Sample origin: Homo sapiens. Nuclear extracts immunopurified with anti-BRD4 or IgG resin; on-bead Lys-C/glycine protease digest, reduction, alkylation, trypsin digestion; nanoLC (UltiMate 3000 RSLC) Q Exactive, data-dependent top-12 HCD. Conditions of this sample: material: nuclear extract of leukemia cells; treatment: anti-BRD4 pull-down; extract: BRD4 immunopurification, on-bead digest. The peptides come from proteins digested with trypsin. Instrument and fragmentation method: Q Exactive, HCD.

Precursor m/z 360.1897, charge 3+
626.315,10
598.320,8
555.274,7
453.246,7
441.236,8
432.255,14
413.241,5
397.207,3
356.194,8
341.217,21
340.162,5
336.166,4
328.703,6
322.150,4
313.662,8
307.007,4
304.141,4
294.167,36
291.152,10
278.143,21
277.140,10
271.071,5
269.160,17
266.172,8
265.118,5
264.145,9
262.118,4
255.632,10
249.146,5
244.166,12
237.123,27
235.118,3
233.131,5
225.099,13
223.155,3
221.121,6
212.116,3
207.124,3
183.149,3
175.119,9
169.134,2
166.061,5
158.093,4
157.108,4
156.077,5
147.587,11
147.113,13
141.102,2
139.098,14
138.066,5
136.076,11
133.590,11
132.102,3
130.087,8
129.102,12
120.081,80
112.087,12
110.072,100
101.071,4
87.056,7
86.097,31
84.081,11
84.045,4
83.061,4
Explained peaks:
132.102 y1 +I
269.160 y2 +H
356.194 y3 +S
453.246 y4 +P
294.167 b2 +RH
147.587 b2++
441.236 b3 +F
221.121 b3++
555.274 b4 +N
278.143 b4++
626.315 b5 +A
313.662 b5++
277.140 b2-NH3
212.116 b3-H2O++
266.172 a2
413.241 a3
598.320 a5
225.099 int(SH)
262.118 int(FN)
304.141 int(PSH-H2O)
322.150 int(PSH)
86.097 immonium L/I
87.056 immonium N
110.072 immonium H
112.087 immonium R-NH3
120.081 immonium F
First choice: RHFNAPSHI [99%]
Theoretical neutral mass: 1077.5468 Da; Precursor mass error: +0.4 ppm; Intensity explained: 60%; Bonds covered: 7 of 8; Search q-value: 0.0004; Protein match: Large ribosomal subunit protein uL24 (RPL26, P61254); Precursor neutral mass: 1077.547 Da; Order not shown by the fragments: R1-H2